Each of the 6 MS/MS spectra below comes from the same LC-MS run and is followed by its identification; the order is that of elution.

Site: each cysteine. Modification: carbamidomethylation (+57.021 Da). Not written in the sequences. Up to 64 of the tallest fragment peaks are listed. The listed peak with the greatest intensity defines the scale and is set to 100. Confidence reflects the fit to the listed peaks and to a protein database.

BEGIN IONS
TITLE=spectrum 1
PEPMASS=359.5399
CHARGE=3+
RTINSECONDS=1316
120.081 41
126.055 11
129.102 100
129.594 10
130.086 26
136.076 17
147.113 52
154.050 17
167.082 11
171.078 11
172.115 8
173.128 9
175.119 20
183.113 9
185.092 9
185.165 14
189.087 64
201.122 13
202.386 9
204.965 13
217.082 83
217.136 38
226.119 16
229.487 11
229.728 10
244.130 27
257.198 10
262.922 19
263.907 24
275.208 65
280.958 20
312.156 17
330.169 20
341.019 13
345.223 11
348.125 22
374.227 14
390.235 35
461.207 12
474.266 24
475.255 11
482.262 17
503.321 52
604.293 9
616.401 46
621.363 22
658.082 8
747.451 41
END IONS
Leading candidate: LSEMILDKK
Certainty: secure, 99%
Bonds covered: 8 of 8; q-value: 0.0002
Marked peaks:
- 129.10: y1-H2O
- 129.59: y2-NH3++
- 130.09: y1-NH3
- 147.11: y1
- 173.13: a2
- 183.11: b2-H2O
- 201.12: b2
- 257.20: y2-H2O
- 275.21: y2
- 312.16: b3-H2O
- 330.17: b3
- 348.13: int(SEM)
- 374.23: y6++
- 390.24: y3
- 461.21: b4
- 482.26: y8++
- 503.32: y4
- 616.40: y5
- 747.45: y6

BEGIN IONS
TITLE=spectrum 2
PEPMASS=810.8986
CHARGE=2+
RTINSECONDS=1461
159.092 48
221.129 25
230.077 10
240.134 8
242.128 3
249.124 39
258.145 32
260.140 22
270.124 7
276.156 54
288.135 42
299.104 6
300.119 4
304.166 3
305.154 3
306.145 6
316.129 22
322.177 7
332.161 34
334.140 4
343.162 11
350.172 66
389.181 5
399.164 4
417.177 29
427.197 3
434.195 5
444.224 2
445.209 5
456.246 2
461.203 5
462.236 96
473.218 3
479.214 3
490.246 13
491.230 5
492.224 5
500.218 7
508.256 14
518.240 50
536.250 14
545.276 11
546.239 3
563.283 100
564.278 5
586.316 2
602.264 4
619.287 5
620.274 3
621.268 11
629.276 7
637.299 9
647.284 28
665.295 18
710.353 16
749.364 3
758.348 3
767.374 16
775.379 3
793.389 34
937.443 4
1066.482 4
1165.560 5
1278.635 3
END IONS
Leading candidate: NDILVEYQQNQEK
Certainty: probable, 90%
Bonds covered: 6 of 12; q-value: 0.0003
Marked peaks:
- 230.08: b2
- 258.15: y2-H2O
- 276.16: y2
- 343.16: b3
- 456.25: b4
- 937.44: y7
- 1066.48: y8
- 1165.56: y9
- 1278.64: y10

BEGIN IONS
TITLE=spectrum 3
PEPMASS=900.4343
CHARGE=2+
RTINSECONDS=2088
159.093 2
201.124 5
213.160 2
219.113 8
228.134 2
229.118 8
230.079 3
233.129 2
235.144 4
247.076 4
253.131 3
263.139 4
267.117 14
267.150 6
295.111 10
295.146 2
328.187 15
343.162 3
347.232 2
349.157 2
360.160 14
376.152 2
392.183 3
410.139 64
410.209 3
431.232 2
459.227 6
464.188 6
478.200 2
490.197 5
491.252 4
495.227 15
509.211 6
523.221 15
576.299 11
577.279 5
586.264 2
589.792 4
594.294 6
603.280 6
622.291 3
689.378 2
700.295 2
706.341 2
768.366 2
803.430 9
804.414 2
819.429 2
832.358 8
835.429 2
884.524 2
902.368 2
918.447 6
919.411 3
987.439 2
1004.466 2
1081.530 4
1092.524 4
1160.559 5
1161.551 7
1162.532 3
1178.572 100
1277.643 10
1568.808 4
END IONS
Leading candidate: YMDLVPYDNINDSLK
Certainty: secure, 99%
Bonds covered: 10 of 14; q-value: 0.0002
Marked peaks:
- 201.12: int(SL)
- 213.16: int(LV)
- 228.13: int(NI)
- 229.12: int(DL)
- 230.08: int(DN)
- 247.08: int(MD)
- 267.12: a2
- 295.11: b2
- 328.19: int(DLV)
- 343.16: int(DNI)
- 347.23: y3
- 360.16: int(MDL)
- 376.15: int(PYD)
- 410.14: b3
- 459.23: int(MDLV)
- 490.20: int(PYDN)
- 495.23: a4
- 523.22: b4
- 576.30: y5
- 589.79: y10++
- 594.29: a5
- 603.28: int(PYDNI)
- 622.29: b5
- 689.38: y6
- 803.43: y7
- 918.45: y8
- 1081.53: y9
- 1160.56: y10-H2O
- 1161.55: y10-NH3
- 1178.57: y10
- 1277.64: y11

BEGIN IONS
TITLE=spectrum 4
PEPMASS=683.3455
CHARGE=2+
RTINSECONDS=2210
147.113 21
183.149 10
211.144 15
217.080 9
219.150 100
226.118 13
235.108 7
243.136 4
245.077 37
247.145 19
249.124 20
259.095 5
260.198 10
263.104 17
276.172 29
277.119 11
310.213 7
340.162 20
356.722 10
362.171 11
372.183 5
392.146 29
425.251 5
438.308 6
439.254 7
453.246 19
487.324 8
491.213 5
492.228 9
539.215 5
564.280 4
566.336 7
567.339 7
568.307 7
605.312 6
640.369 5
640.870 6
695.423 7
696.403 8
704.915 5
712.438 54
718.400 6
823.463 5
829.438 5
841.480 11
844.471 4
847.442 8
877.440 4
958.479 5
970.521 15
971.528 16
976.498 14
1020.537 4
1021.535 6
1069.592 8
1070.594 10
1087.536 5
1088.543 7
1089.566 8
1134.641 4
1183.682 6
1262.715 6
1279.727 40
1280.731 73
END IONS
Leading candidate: EFLEELLTDEK
Certainty: probable, 90%
Bonds covered: 7 of 10; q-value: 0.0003
Marked peaks:
- 147.11: y1
- 249.12: a2
- 277.12: b2
- 492.23: y4
- 605.31: y5
- 718.40: y6
- 829.44: y7-H2O
- 847.44: y7
- 958.48: y8-H2O
- 976.50: y8
- 1089.57: y9
Probable second peptide in the scan: VFDEFKPLVEEPQNLIK (3+, m/z 682.37): b2 247.15, y2 260.20, b3 362.17, y4 487.32, b4 491.21, y6 712.44, y7 841.48, y8 970.52, y9 1069.59, y11 1279.73

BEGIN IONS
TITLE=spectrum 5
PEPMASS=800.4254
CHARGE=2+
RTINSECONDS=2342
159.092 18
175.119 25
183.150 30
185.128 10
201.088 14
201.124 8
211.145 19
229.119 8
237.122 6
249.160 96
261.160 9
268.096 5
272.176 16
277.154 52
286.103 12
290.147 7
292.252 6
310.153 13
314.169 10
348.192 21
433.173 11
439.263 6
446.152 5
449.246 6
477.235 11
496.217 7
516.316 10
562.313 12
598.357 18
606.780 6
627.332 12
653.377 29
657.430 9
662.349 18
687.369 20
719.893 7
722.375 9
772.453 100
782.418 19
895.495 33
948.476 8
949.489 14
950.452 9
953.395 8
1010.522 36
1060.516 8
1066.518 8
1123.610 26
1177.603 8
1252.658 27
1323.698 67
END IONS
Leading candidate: YIAELDLEHLLDR
Certainty: secure, 99%
Bonds covered: 10 of 12; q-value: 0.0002
Marked peaks:
- 175.12: y1
- 185.13: int(IA)
- 201.09: int(AE)
- 201.12: int(LD-CO)
- 229.12: int(LD)
- 249.16: a2
- 277.15: b2
- 290.15: y2
- 348.19: b3
- 477.24: b4
- 516.32: y4
- 562.31: y9++
- 653.38: y5
- 662.35: y11++
- 782.42: y6
- 895.50: y7
- 1010.52: y8
- 1066.52: b9-H2O
- 1123.61: y9
- 1252.66: y10
- 1323.70: y11

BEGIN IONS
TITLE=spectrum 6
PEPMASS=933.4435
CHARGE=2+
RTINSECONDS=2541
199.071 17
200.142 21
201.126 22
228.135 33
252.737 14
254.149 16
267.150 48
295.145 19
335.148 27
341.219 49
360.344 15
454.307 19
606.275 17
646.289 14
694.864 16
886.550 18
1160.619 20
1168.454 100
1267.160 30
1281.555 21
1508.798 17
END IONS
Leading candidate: NILLMIPFDQACDCR
Certainty: probable, 90%
Bonds covered: 6 of 14; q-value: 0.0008
Marked peaks:
- 200.14: a2
- 228.14: b2
- 335.15: y2
- 341.22: b3
- 454.31: b4
- 1168.45: y9
- 1281.56: y10

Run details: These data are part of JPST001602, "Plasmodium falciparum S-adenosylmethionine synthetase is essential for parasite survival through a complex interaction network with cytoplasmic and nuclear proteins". The peptides result from digestion with trypsin. The fragmentation method was HCD.